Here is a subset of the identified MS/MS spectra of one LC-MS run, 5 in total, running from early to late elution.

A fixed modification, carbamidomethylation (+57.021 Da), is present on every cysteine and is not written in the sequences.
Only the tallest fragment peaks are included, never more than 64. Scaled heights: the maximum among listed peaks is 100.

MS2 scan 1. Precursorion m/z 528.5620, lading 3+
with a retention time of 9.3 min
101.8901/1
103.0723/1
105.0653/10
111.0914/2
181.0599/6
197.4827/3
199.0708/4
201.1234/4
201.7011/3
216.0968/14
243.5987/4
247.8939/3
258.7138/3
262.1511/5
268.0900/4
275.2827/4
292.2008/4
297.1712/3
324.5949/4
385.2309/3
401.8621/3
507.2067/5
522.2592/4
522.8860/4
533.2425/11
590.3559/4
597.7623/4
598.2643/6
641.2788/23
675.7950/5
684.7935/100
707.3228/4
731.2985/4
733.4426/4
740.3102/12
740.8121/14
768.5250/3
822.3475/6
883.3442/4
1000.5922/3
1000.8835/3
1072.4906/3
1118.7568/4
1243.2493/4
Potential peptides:
  SQSSESRPSSCESR (strong, 90%)
PTMs: only the fixed ones; Chemical formula: C58H98N22O28S
Peak identities: 262.1511 is y2 | 822.3475 is y7 | 533.2425 is y9(2+) | 597.7623 is y10(2+) | 641.2788 is y11(2+) | 684.7935 is y12(2+) | 216.0968 is b2 | 675.7950 is y12-18(2+) | 740.3102 is y13-17(2+) | 199.0708 is b2-17 | 522.8860 is parent-17(3+) | 598.2643 is y10(2+) iso1 | 740.8121 is y13-17(2+) iso1

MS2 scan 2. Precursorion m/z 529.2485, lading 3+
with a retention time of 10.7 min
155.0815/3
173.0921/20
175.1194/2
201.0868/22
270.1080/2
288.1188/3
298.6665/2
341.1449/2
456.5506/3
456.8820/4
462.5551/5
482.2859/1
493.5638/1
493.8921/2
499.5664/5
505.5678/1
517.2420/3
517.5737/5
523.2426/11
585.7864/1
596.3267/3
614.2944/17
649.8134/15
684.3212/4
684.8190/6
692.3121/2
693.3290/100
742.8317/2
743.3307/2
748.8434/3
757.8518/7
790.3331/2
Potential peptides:
  AESAGDRSTDNGLHR (very strong, 99%)
PTMs: none; Chemical formula: C61H100N24O26
Peak identities: 175.1194 is y1 | 482.2859 is y4 | 596.3267 is y5 | 298.6665 is y5(2+) | 585.7864 is y10(2+) | 614.2944 is y11(2+) | 649.8134 is y12(2+) | 693.3290 is y13(2+) | 462.5551 is y13(3+) | 757.8518 is y14(2+) | 505.5678 is y14(3+) | 201.0868 is b2 | 288.1188 is b3 | 684.3212 is y13-18(2+) | 684.8190 is y13-17(2+) | 748.8434 is y14-18(2+) | 270.1080 is b3-18 | 341.1449 is b4-18 | 173.0921 is a2 | 523.2426 is parent-18(3+)

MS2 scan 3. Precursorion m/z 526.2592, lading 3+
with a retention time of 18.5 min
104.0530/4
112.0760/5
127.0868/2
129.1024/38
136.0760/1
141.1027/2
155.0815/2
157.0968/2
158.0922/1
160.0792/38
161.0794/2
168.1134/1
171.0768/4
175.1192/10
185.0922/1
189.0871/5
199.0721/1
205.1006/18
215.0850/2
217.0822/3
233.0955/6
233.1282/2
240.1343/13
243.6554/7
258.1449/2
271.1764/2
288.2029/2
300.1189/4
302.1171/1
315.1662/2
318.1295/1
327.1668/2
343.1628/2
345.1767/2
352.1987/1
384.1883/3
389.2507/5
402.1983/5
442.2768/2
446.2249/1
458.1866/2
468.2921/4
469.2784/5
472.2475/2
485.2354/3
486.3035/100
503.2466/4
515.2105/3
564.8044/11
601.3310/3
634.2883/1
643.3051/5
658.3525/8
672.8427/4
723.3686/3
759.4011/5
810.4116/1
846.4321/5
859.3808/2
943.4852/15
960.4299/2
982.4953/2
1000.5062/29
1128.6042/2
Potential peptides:
  MTSEKGPSTGDPTLR (very strong, 99%)
PTMs: none; Chemical formula: C64H109N19O25S
Peak identities: 175.1192 is y1 | 288.2029 is y2 | 389.2507 is y3 | 486.3035 is y4 | 243.6554 is y4(2+) | 601.3310 is y5 | 658.3525 is y6 | 759.4011 is y7 | 846.4321 is y8 | 943.4852 is y9 | 472.2475 is y9(2+) | 1000.5062 is y10 | 1128.6042 is y11 | 564.8044 is y11(2+) | 672.8427 is y13(2+) | 723.3686 is y14(2+) | 233.0955 is b2 | 634.2883 is b6 | 158.0922 is y1-17 | 271.1764 is y2-17 | 468.2921 is y4-18 | 469.2784 is y4-17 | 982.4953 is y10-18 | 215.0850 is b2-18 | 302.1171 is b3-18 | 205.1006 is a2 | 127.0868 is GP-28 internal | 155.0815 is GP internal | 157.0968 is PS-28 internal | 171.0768 is TS-18 internal | 185.0922 is PS internal | 189.0871 is TS internal | 199.0721 is SE-18 internal | 217.0822 is SE internal | 240.1343 is EK-18 internal | 258.1449 is EK internal | 300.1189 is TSE-18 internal | 315.1662 is EKG internal | 318.1295 is TSE internal | 327.1668 is SEK-18 internal | 343.1628 is GPST internal | 345.1767 is SEK internal | 402.1983 is SEKG internal | 446.2249 is TSEK internal | 458.1866 is PSTGD internal | 104.0530 is imm. M

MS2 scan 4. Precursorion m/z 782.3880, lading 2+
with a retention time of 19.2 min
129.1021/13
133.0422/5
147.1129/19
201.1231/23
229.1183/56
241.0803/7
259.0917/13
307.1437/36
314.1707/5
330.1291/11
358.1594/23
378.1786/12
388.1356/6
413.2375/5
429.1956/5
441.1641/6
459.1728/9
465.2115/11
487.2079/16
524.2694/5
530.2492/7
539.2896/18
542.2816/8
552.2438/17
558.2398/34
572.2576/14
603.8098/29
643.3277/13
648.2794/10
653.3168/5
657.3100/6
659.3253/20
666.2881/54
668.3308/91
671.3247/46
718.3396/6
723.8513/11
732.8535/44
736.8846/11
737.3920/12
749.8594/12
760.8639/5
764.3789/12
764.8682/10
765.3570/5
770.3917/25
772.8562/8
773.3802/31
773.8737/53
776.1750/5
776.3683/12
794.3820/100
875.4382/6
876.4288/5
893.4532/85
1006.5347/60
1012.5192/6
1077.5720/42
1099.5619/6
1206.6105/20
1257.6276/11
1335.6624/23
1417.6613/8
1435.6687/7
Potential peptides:
  VEEEALVKNSSACK (very strong, 99%)
PTMs: only the fixed ones; Chemical formula: C64H110N18O25S
Peak identities: 147.1129 is y1 | 307.1437 is y2 | 378.1786 is y3 | 465.2115 is y4 | 552.2438 is y5 | 666.2881 is y6 | 794.3820 is y7 | 893.4532 is y8 | 1006.5347 is y9 | 1077.5720 is y10 | 539.2896 is y10(2+) | 1206.6105 is y11 | 603.8098 is y11(2+) | 1335.6624 is y12 | 668.3308 is y12(2+) | 732.8535 is y13(2+) | 229.1183 is b2 | 358.1594 is b3 | 487.2079 is b4 | 558.2398 is b5 | 671.3247 is b6 | 770.3917 is b7 | 1099.5619 is b10 | 1257.6276 is b12 | 1417.6613 is b13 | 129.1021 is y1-18 | 648.2794 is y6-18 | 776.3683 is y7-18 | 875.4382 is y8-18 | 876.4288 is y8-17 | 659.3253 is y12-18(2+) | 723.8513 is y13-18(2+) | 653.3168 is b6-18 | 201.1231 is a2 | 530.2492 is a5 | 643.3277 is a6 | 773.3802 is parent-18(2+) | 773.8737 is parent-17(2+) | 241.0803 is EE-18 internal | 259.0917 is EE internal | 314.1707 is EAL internal | 330.1291 is EEA internal | 388.1356 is EEE internal | 413.2375 is EALV internal | 459.1728 is EEEA internal | 133.0422 is imm. C(cam)

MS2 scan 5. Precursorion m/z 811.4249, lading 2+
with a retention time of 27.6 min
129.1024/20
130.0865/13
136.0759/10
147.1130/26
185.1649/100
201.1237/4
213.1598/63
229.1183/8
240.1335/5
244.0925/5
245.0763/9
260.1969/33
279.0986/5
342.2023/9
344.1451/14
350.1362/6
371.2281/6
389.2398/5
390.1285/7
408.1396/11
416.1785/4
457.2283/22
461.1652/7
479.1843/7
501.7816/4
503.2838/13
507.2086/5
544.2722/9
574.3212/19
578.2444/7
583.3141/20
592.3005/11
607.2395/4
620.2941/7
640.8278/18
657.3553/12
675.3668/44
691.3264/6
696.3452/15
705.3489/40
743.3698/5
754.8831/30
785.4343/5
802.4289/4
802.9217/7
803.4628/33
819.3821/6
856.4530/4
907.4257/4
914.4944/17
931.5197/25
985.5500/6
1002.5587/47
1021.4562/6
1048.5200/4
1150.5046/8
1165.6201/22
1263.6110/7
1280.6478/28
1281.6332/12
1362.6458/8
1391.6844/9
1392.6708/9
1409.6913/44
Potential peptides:
  IVEDYAQKTANELK (very strong, 99%)
PTMs: none; Chemical formula: C71H116N18O25
Peak identities: 147.1130 is y1 | 260.1969 is y2 | 389.2398 is y3 | 503.2838 is y4 | 574.3212 is y5 | 675.3668 is y6 | 803.4628 is y7 | 931.5197 is y8 | 1002.5587 is y9 | 501.7816 is y9(2+) | 1165.6201 is y10 | 583.3141 is y10(2+) | 1280.6478 is y11 | 640.8278 is y11(2+) | 1409.6913 is y12 | 705.3489 is y12(2+) | 754.8831 is y13(2+) | 213.1598 is b2 | 342.2023 is b3 | 457.2283 is b4 | 620.2941 is b5 | 691.3264 is b6 | 819.3821 is b7 | 1362.6458 is b12 | 129.1024 is y1-18 | 130.0865 is y1-17 | 371.2281 is y3-18 | 657.3553 is y6-18 | 914.4944 is y8-17 | 1263.6110 is y11-17 | 1391.6844 is y12-18 | 1392.6708 is y12-17 | 696.3452 is y12-18(2+) | 185.1649 is a2 | 592.3005 is a5 | 201.1237 is VE-28 internal | 229.1183 is VE internal | 244.0925 is NE internal | 245.0763 is ED internal | 279.0986 is DY internal | 344.1451 is VED internal | 350.1362 is DYA internal | 390.1285 is EDY-18 internal | 408.1396 is EDY internal | 416.1785 is TANE internal | 507.2086 is VEDY internal | 136.0759 is imm. Y

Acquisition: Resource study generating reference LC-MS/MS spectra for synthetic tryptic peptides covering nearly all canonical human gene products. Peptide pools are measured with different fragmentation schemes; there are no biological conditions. Recorded for this sample: run type: standard. Fragmentation was carried out by HCD. Source: synthetic peptides.